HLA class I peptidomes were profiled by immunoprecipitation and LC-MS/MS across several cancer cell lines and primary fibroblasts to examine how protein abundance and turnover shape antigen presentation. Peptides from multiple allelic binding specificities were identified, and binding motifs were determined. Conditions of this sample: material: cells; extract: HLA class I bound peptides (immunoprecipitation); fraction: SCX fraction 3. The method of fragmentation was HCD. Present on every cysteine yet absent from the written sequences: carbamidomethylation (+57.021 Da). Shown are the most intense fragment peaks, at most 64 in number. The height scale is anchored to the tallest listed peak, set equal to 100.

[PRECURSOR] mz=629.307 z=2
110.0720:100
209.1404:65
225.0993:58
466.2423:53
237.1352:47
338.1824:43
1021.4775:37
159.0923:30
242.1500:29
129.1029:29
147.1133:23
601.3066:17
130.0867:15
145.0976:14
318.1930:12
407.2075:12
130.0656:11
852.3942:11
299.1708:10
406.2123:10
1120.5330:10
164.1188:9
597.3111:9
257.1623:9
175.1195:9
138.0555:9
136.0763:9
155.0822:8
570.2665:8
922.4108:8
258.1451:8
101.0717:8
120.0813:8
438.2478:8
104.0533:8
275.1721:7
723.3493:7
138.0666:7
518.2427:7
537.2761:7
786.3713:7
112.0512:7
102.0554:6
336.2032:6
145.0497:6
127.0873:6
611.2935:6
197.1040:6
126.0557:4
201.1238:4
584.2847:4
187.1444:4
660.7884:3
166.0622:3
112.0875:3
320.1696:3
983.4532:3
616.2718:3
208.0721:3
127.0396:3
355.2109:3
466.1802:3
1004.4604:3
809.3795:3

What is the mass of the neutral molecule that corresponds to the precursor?
1256.599 Da, i.e. (m/z − 1.00728) × 2.

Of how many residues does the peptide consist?
Peptide length = 10 residues.

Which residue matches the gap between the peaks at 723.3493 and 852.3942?
The residue matching the gap of 129.0449 is glutamate (E), residue mass 129.0426.

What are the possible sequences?
HVVNSWEMQK (prob. 0.99)

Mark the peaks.
y1 147.1133, y2 275.1721, y3 406.2123, y7 922.4108, y8 1021.4775, y9 1120.5330, b2 237.1352, b3 336.2032, b5 537.2761, b6 723.3493, b7 852.3942, b8 983.4532, y1-H2O 129.1029, y1-NH3 130.0867, y2-H2O 257.1623, y2-NH3 258.1451, y8-NH3 1004.4604, b3-H2O 318.1930, a2 209.1404, imm(Q) 101.0717, imm(E) 102.0554, imm(M) 104.0533, imm(H) 110.0720, imm(W) 159.0923

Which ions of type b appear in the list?
b2, b3, b5, b6, b7 and b8.

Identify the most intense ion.
mz=110.0720; ion=imm(H); description=the immonium ion of histidine